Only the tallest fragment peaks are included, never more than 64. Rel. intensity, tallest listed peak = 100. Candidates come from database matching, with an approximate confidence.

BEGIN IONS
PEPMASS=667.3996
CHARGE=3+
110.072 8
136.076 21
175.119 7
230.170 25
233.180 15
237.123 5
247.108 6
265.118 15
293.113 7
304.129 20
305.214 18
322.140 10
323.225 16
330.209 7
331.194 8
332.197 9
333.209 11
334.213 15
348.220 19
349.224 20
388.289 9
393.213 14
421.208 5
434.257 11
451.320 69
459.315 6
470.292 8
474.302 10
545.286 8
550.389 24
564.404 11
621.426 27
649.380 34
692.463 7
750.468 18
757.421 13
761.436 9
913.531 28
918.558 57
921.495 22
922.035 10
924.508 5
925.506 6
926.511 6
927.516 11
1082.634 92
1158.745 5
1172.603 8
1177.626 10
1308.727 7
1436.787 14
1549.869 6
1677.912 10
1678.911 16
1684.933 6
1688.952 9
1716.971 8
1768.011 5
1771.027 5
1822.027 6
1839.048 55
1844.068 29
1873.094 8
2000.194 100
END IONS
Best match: [TMTpro]-ETK[TMTpro]DPEQLK[TMTpro] (confident, 99%)
PTMs: a TMTpro tag on the N-terminus, a TMTpro tag on K3 and a TMTpro tag on K9; Precursor mass error: -0.1 ppm; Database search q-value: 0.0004; Protein: Complement C4-like (LOC103061759, A0A9F2R2V8); Neutral mass: 1999.177 Da; Residues the ladder does not order: T2-D4, P5-E6
Ion assignments:
prec: 2000.194
b4: 1082.634
y1: 451.320
y5: 918.558
int. TK[TMTpro]D: 649.380
intact tag: 305.214
b7: 1436.787
b1: 434.257
y2: 564.404
b6: 1308.727
y3: 692.463
b8: 1549.869

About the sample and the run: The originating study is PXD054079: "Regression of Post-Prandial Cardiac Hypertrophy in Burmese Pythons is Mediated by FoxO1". The analysed material came from Python bivittatus. Recorded for this sample: material: heart ventricle tissue; mixed: pooled feeding timepoints (TMT multiplex). enzyme=trypsin. The instrument in this experiment was Q Exactive HF-X. Multiply charged fragments may be listed at their singly charged m/z, since the data were charge-deconvoluted.